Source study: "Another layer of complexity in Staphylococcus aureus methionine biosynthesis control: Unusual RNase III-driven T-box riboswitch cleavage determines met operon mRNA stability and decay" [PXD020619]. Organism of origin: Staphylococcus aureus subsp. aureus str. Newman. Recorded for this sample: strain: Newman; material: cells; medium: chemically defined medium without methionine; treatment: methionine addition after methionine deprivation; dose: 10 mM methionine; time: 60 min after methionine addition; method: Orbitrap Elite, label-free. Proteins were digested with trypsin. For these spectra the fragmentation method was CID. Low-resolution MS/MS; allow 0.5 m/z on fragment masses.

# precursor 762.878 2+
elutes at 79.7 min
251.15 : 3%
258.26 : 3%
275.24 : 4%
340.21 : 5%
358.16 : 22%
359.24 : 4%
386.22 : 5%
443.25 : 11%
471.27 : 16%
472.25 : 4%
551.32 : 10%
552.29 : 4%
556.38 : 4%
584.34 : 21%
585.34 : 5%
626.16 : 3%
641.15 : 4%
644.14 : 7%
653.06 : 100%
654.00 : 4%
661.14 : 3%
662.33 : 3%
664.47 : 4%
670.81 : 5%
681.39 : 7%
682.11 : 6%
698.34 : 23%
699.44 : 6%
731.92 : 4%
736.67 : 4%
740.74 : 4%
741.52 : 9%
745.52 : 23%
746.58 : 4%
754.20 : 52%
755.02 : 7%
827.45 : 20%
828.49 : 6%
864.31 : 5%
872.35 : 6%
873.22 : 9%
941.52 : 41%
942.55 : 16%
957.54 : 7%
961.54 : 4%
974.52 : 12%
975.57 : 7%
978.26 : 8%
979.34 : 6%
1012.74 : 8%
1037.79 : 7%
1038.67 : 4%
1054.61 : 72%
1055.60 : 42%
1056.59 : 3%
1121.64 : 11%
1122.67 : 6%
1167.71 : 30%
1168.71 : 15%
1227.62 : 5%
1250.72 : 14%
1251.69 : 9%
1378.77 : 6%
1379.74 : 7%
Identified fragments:
275.24 y(2)
551.32 y(4)
941.52 y(7)
1054.61 y(8)
1167.71 y(9)
653.06 y(10)^2+
358.16 b(3)
471.27 b(4)
584.34 b(5)
974.52 b(8)
1121.64 b(9)
1250.72 b(10)
1378.77 b(11)
258.26 y(2)-17
386.22 y(3)-18
340.21 b(3)-18
957.54 b(8)-17
443.25 a(4)
556.38 a(5)
698.34 y(5) or b(6)
827.45 y(6) or b(7)
754.20 precursor-18^2+
359.24 b(3) isotope
472.25 b(4) isotope
552.29 y(4) isotope
585.34 b(5) isotope
942.55 y(7) isotope
975.57 b(8) isotope
1055.60 y(8) isotope
1122.67 b(9) isotope
1168.71 y(9) isotope
1251.69 b(10) isotope
Plausible peptides:
1. YGHILNEFFEQK [very strong]
PTMs: none
Monoisotopic mass: 1523.7409 Da
Intensity explained: 76%
Cleavages seen: 8 of 11
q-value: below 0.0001
Observed mass: 1523.741 Da